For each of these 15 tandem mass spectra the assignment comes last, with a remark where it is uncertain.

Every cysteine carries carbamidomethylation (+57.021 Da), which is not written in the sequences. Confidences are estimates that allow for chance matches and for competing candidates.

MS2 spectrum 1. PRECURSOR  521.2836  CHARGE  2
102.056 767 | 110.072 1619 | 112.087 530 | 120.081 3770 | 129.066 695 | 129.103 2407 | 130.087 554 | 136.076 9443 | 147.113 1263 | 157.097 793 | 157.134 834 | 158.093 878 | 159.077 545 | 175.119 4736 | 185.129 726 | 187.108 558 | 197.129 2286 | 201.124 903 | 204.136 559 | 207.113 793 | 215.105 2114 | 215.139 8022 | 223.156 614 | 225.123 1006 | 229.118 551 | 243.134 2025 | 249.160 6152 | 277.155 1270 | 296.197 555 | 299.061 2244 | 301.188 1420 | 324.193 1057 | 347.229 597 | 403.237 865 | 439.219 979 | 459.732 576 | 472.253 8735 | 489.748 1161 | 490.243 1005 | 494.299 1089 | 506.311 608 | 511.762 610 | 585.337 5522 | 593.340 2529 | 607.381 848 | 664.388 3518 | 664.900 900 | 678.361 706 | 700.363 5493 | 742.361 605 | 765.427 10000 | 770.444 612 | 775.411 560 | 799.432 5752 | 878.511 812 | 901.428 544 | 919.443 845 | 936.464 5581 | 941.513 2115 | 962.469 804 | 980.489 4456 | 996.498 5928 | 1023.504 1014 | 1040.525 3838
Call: TIYVTYPGK
P(correct): 0.55
Peaks accounted for: 129.103: y1-H2O, 130.087: y1-NH3, 136.076: Imm-Y, 147.113: y1, 187.108: y2-NH3, 197.129: b2-H2O, 204.136: y2, 215.139: b2, 301.188: y3

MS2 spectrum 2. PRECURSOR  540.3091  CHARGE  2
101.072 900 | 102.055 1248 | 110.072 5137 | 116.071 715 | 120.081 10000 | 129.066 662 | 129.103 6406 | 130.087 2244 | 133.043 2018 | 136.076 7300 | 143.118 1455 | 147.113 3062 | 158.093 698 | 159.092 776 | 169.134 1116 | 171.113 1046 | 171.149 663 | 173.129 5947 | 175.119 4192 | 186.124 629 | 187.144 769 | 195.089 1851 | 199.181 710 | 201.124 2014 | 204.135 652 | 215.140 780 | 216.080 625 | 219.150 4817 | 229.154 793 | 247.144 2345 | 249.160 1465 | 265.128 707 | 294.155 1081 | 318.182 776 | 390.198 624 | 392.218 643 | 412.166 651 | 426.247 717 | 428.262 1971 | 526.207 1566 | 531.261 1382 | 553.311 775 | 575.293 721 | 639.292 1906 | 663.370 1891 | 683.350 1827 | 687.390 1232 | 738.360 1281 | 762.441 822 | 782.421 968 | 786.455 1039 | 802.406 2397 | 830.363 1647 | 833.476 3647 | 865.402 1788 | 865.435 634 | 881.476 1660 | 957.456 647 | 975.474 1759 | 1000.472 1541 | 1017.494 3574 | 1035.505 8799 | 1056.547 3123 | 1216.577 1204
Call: FVAVGTLASSK
P(correct): 0.85
Formula: C49H82N12O15
Calculated mass: 1078.6023 Da
Organism: Trypanosoma brucei
Residues the ladder does not order: F1-V2, G5-L7, A8-S10
Peaks accounted for: 120.081: Imm-F, 129.103: y1-H2O, 130.087: y1-NH3, 147.113: y1, 219.150: a2, 247.144: b2, 318.182: b3, 392.218: y4, 663.370: y7, 762.441: y8, 833.476: y9

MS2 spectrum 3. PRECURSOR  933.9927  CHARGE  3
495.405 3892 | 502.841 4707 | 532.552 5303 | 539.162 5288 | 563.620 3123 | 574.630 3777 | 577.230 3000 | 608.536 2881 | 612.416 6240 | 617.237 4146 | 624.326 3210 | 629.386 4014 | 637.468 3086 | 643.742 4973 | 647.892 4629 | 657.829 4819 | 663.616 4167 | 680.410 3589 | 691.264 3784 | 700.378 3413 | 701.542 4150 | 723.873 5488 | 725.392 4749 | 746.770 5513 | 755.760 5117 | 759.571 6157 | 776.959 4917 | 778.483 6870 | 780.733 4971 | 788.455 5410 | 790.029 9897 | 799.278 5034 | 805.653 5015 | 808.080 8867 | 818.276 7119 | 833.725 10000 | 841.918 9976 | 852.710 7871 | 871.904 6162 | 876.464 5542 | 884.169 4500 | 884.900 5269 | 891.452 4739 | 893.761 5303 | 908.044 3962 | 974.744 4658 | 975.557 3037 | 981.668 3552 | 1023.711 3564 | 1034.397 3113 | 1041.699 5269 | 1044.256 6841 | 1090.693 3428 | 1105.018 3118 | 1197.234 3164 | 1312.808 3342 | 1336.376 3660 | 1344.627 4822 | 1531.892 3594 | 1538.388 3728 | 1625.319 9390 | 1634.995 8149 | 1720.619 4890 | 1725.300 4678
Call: no reliable match

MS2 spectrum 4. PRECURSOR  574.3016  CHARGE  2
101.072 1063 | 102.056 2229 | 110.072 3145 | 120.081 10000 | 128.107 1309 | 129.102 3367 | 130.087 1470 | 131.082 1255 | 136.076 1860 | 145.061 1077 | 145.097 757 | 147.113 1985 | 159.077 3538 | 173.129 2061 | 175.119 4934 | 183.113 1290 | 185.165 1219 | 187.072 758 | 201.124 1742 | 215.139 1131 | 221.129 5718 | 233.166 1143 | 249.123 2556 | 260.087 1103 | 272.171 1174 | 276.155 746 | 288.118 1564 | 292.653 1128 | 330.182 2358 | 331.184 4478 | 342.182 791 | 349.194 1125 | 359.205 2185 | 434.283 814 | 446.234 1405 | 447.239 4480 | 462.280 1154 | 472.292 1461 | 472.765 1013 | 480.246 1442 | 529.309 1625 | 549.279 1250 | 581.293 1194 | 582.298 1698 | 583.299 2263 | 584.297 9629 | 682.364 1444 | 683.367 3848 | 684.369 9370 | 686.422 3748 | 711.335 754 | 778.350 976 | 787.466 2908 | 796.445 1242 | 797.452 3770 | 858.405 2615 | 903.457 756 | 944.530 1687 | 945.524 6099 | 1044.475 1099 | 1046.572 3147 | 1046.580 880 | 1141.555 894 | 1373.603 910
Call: SGDTTLTLPSR
P(correct): 0.90
Formula: C47H82N14O19
Calculated mass: 1146.5881 Da
Organism: Trypanosoma brucei
Residues the ladder does not order: S1-G2, L6-T7, P9-S10
Peaks accounted for: 145.061: b2, 175.119: y1, 260.087: b3, 342.182: y3-NH3, 359.205: y3, 472.292: y4, 686.422: y6, 787.466: y7

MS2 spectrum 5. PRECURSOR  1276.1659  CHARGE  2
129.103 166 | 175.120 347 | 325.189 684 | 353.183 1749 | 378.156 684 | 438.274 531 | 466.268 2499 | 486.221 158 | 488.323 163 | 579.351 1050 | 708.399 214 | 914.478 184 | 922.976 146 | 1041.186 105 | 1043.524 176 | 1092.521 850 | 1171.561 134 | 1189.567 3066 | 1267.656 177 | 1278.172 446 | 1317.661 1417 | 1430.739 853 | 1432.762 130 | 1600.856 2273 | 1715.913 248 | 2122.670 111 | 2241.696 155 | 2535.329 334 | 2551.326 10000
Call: no confident match

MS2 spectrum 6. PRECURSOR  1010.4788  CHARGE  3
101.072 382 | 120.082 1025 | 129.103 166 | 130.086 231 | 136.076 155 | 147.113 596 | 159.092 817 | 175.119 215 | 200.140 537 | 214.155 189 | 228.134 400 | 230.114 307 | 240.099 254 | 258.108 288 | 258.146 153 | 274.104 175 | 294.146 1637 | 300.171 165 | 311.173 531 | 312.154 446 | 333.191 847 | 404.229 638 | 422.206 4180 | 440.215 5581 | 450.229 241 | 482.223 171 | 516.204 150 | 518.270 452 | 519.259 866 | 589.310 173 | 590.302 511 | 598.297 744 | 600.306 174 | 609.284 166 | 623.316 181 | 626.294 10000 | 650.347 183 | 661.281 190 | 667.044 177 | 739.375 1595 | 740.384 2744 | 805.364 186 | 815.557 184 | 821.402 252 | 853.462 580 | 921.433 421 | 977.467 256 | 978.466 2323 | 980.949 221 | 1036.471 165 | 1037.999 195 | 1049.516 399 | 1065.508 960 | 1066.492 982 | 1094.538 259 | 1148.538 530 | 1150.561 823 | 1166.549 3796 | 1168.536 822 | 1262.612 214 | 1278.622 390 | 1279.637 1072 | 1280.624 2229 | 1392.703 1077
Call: EQELSFASVPDSFVDEVTGDNLSLSTSR
P(correct): 0.65
Peaks accounted for: 101.072: Imm-Q, 120.082: Imm-F, 175.119: y1, 230.114: a2, 240.099: b2-H2O, 258.108: b2, 450.229: y4, 482.223: b4-H2O, 650.347: y6, 805.364: b7, 1049.516: y10, 1148.538: y22++, 1150.561: y11

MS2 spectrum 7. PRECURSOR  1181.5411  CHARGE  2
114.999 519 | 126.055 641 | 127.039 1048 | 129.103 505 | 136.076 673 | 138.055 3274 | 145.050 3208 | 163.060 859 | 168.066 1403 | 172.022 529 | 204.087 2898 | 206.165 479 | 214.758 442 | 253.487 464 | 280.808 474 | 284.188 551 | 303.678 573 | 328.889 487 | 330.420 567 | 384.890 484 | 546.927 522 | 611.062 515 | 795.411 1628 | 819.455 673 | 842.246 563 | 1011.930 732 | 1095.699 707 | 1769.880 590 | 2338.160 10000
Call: unidentified

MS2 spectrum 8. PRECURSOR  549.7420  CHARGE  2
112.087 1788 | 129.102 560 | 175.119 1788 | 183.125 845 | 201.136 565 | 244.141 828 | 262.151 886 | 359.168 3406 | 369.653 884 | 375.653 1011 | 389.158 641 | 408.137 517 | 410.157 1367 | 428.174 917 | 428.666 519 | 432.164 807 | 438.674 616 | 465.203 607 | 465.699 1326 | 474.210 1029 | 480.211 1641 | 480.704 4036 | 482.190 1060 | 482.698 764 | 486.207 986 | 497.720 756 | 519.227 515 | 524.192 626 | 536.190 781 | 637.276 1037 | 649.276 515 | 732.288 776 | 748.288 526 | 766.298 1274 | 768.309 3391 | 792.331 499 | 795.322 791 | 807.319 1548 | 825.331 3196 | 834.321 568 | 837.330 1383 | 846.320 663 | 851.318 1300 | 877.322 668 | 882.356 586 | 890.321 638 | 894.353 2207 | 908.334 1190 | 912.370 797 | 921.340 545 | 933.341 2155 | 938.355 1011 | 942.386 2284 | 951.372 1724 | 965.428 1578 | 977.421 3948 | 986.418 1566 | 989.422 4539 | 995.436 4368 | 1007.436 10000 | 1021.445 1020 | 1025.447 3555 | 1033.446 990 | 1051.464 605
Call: unidentified

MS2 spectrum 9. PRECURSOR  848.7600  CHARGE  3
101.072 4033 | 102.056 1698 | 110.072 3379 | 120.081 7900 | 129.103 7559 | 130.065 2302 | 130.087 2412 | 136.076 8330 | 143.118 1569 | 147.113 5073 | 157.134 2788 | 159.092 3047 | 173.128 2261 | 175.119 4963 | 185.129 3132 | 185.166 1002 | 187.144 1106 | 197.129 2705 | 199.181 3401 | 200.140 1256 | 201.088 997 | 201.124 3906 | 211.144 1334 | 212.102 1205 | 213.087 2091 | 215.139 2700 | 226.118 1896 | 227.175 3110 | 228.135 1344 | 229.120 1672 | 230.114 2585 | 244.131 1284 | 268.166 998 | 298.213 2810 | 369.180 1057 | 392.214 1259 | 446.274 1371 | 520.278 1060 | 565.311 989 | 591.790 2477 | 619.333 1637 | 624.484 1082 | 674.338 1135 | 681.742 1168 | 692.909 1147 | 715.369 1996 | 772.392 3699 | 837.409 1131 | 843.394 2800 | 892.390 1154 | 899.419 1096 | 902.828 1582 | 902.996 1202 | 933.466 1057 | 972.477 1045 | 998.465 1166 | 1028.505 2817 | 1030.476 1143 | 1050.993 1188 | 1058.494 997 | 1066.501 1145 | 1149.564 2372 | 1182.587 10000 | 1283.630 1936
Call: unassigned

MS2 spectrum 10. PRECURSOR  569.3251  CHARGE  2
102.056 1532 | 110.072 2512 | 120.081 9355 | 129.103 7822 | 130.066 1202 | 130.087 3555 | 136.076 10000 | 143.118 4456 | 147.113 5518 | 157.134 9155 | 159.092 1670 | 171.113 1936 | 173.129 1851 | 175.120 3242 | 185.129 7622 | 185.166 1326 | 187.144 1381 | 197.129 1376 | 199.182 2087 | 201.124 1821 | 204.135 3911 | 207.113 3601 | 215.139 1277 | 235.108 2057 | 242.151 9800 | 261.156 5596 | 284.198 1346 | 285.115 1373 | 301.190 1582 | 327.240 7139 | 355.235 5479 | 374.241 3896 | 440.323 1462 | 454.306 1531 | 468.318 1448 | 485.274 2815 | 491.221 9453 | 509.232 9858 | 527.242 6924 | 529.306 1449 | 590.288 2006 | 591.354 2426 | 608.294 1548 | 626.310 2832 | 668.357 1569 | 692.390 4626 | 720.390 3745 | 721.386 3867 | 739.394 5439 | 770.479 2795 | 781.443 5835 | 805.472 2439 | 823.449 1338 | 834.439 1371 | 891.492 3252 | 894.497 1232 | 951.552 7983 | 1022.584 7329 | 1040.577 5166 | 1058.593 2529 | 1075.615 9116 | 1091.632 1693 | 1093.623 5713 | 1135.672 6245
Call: none found

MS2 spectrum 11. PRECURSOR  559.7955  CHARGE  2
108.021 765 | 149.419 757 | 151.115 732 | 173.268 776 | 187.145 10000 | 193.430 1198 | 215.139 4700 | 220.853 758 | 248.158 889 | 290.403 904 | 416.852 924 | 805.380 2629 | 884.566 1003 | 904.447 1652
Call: TLVEESRER
P(correct): 0.50
Peaks accounted for: 187.145: a2, 215.139: b2, 805.380: y6, 904.447: y7

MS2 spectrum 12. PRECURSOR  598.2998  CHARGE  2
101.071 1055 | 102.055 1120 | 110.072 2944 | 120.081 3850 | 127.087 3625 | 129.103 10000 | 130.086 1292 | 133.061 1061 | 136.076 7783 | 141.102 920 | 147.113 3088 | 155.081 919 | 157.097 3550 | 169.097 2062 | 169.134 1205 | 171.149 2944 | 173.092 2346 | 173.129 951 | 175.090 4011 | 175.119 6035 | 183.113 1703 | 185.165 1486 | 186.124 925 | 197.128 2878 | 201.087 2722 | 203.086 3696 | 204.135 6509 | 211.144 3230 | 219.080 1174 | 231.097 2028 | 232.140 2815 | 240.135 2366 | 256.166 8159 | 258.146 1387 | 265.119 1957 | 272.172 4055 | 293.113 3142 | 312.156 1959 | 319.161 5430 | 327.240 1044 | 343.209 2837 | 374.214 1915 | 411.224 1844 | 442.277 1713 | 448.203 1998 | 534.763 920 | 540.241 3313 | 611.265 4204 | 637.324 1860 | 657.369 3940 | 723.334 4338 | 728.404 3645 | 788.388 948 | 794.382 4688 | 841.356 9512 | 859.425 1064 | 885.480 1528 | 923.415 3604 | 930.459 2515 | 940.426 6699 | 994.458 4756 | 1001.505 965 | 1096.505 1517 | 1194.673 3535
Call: unknown

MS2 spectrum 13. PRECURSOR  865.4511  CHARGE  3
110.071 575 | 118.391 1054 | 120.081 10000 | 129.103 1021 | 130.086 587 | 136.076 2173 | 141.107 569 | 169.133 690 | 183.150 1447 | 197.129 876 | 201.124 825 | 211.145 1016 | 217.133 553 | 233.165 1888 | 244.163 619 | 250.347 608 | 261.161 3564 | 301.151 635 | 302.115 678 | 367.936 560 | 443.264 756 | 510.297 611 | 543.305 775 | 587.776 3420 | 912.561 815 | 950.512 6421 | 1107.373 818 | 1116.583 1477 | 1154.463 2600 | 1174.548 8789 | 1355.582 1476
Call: WLVTHDVVPLFIPTVDEEVEEK
P(correct): 0.60
Peaks accounted for: 110.071: Imm-H, 120.081: Imm-F, 129.103: y1-H2O, 130.086: y1-NH3, 169.133: VP-CO internal, 183.150: PL-CO internal, 197.129: VP internal, 201.124: VT internal, 211.145: PL internal, 233.165: LF-CO internal, 261.161: LF internal, 587.776: y10++, 950.512: b8, 1174.548: y10

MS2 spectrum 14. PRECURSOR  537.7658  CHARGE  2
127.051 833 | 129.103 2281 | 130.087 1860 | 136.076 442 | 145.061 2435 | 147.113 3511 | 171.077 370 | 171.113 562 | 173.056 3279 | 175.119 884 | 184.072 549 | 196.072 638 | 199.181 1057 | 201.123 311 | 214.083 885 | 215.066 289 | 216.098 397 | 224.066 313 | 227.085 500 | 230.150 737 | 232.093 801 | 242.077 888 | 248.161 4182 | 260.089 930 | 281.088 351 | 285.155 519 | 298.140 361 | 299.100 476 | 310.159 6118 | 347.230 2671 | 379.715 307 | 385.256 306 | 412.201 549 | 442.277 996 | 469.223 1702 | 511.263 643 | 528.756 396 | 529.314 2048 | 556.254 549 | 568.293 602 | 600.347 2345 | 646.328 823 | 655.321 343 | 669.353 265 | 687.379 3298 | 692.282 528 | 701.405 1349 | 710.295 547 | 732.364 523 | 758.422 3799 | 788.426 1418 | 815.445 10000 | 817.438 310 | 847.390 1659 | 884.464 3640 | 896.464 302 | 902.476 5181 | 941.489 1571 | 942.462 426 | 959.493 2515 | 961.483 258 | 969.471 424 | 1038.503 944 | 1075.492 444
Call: no peptide assigned

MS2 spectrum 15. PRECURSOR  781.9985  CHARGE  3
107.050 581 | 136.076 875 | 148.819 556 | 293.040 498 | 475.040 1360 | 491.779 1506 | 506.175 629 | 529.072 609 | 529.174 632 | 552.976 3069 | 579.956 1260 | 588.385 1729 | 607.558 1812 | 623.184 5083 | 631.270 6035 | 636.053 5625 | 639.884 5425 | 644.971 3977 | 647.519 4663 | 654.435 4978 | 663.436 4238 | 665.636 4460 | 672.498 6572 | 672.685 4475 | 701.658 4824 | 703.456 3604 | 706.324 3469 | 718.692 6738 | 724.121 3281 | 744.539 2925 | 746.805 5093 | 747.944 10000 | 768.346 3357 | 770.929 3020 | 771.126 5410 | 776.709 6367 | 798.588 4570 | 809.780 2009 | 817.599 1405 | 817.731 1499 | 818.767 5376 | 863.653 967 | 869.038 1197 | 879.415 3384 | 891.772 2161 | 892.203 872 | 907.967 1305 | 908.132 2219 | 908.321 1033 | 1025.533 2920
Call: no confident match

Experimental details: Sample from Trypanosoma brucei. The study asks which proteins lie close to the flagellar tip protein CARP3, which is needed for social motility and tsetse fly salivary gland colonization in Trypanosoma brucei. Digestion enzyme: trypsin. Instrument of acquisition: Q Exactive. Fragments with a clear isotope pattern were recalculated as singly charged ions.